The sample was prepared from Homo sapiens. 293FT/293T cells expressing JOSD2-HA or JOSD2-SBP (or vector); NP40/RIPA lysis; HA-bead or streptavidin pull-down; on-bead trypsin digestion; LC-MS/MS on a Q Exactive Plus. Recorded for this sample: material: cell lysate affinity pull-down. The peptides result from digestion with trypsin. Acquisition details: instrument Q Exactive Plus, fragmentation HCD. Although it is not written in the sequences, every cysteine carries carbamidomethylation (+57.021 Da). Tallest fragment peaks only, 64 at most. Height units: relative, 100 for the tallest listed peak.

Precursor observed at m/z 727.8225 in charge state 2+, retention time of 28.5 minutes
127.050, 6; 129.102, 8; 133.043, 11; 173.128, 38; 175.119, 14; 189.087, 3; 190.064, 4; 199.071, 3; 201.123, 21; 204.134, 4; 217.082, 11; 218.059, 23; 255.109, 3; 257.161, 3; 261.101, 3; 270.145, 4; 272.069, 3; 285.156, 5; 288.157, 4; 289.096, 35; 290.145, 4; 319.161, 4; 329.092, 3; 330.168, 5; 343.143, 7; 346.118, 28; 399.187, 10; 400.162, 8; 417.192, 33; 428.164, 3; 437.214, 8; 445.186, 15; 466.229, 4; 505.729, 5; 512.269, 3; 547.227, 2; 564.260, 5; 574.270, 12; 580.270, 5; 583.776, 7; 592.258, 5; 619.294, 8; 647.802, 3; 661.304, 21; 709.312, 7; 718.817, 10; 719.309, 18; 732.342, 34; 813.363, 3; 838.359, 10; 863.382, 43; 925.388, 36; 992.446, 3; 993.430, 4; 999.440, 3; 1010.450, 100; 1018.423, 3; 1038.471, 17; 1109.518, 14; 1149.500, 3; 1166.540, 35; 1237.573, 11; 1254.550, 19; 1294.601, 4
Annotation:
* 133.043 = a(1)
* 175.119 = y(1)
* 190.064 = a(2)
* 218.059 = b(2)
* 261.101 = a(3)
* 285.156 = internal GAGV
* 289.096 = b(3)
* 290.145 = y(2)
* 346.118 = b(4)
* 400.162 = internal HFD
* 417.192 = a(5)
* 437.214 = y(3)
* 445.186 = b(5)
* 505.729 = y(8)^2
* 564.260 = a(6)
* 574.270 = y(4)
* 583.776 = y(10)^2
* 592.258 = b(6)
* 619.294 = y(11)^2
* 647.802 = y(12)^2
* 661.304 = y(5)
* 718.817 = parent-H2O^2
* 719.309 = parent-NH3^2
* 732.342 = y(6)
* 863.382 = y(7)
* 992.446 = y(8)-H2O
* 993.430 = y(8)-NH3
* 1010.450 = y(8)
* 1018.423 = b(10)
* 1109.518 = y(9)
* 1166.540 = y(10)
* 1237.573 = y(11)
* 1294.601 = y(12)
Proposed peptides:
#1 CGAGVFMASHFDR: secure
Elemental formula: C62H91N19O18S2; Intensity explained: 67%; Backbone bonds with an ion: 12 of 12; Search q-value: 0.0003; Source protein: Ubiquitin-ribosomal protein eS31 fusion protein (RPS27A, P62979); Residues: 126-138; Organism: Homo sapiens; Peptide ends: one end was not made by the enzyme; Residues whose order the peaks leave open: none